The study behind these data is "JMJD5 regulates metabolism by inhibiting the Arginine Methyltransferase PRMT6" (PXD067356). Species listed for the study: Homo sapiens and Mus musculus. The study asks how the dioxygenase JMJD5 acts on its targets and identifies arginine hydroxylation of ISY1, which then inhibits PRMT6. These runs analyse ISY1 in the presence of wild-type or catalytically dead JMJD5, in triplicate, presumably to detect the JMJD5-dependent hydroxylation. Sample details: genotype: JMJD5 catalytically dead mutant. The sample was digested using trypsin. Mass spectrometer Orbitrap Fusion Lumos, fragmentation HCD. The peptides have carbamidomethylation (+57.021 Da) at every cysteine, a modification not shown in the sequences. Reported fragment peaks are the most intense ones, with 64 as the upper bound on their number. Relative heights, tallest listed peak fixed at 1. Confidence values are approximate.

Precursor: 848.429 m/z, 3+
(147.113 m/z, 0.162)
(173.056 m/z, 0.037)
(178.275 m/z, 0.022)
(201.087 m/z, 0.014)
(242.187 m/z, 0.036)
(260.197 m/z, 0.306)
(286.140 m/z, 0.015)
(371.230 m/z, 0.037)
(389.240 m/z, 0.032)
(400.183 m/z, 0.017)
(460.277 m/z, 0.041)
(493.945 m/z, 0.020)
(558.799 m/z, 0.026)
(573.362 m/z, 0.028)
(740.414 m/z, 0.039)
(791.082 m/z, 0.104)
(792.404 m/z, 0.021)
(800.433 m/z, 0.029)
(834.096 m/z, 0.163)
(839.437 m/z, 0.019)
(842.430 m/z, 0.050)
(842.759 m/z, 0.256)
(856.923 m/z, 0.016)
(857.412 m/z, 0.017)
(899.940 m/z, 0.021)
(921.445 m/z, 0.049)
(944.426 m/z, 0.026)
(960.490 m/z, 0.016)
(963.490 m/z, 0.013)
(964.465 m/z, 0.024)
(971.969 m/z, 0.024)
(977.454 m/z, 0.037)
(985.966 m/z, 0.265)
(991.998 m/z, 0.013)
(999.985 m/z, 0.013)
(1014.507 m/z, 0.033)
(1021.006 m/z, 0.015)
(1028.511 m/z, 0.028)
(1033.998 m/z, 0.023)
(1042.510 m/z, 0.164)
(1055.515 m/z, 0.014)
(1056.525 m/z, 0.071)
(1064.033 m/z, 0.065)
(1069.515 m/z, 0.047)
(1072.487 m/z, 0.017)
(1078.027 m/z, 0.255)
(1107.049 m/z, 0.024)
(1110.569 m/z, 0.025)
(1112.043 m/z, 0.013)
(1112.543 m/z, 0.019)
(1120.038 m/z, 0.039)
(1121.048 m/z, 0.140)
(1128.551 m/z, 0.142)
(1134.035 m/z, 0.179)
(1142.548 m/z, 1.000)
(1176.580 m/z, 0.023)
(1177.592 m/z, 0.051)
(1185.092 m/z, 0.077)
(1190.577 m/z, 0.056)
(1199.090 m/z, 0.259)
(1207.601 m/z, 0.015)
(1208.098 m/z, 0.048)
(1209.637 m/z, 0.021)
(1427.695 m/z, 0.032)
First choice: (carb)-ELNVCREQLLEREEEIAELK (85%)
Modified residues: carbamylation on the N-terminus
Bond coverage: 14 of 19
Precursor neutral mass: 2542.265 Da
Annotation:
147.113: y1
260.197: y2
389.240: y3
460.277: y4
573.362: y5
960.490: y8
558.799: y9^2+
800.433: y13^2+
791.082: y19^3+
173.056: b1
286.140: b2
400.183: b3
944.426: b7
1072.487: b8
1427.695: b11
792.404: b12^2+
856.923: b13^2+
921.445: b14^2+
985.966: b15^2+
1042.510: b16^2+
1078.027: b17^2+
1142.548: b18^2+
1199.090: b19^2+
242.187: y2-18
371.230: y3-18
1014.507: y16-17^2+
1064.033: y17-17^2+
977.454: b15-17^2+
1033.998: b16-17^2+
1069.515: b17-17^2+
1134.035: b18-17^2+
1190.577: b19-17^2+
842.430: parent-18^3+
842.759: parent-17^3+
201.087: internal-AE